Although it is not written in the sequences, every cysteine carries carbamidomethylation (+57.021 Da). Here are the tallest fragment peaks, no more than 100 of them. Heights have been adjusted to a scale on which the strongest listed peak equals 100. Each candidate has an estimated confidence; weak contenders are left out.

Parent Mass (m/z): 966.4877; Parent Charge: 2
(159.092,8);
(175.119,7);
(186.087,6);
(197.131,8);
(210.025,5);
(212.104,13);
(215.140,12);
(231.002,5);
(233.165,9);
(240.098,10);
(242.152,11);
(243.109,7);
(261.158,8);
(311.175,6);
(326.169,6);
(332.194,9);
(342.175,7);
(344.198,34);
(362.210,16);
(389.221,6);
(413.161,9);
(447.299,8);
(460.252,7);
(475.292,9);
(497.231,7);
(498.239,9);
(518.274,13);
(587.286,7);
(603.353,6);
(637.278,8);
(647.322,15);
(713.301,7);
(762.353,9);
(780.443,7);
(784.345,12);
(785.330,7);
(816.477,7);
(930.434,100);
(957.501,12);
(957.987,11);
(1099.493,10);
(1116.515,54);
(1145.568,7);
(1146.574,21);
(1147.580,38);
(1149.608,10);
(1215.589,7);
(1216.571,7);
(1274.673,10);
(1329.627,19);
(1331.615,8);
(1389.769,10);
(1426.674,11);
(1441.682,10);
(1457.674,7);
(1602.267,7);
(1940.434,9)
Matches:
1) LTFLQNVWPADEWNAK - 99%
Modified residues: none
Calculated monoisotopic mass: 1930.9577 Da
Precursor error: +1.6 ppm
Matched intensity: 57%
Backbone bonds with an ion: 11 of 15
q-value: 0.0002
Measured neutral mass: 1930.961 Da
Stretches of unproven order: L1-T2, P9-A10, N14-K16
Assignments: 159.092 is imm. W; 186.087 is int NA; 197.131 is b2-H2O+; 215.140 is b2+; 233.165 is int FL-CO; 242.152 is int LQ; 243.109 is int QN; 261.158 is int FL; 332.194 is y3+; 344.198 is b3-H2O+; 362.210 is b3+; 389.221 is int FLQ; 447.299 is a4+; 475.292 is b4+; 518.274 is y4+; 603.353 is b5+; 647.322 is y5+; 762.353 is y6+; 930.434 is y8+; 957.987 is precursor-NH3++; 1099.493 is y9-NH3+; 1116.515 is y9+; 1215.589 is y10+; 1329.627 is y11+; 1457.674 is y12+

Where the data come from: Conditions of this sample: organism: Plasmodium falciparum; strain: NF54; extract: streptavidin pull-down of biotinylated proteins; method: nanoLC-MS/MS Orbitrap Exploris 480 DDA positive mode. Enzyme used for proteolysis: trypsin. Spectra were acquired by HCD fragmentation.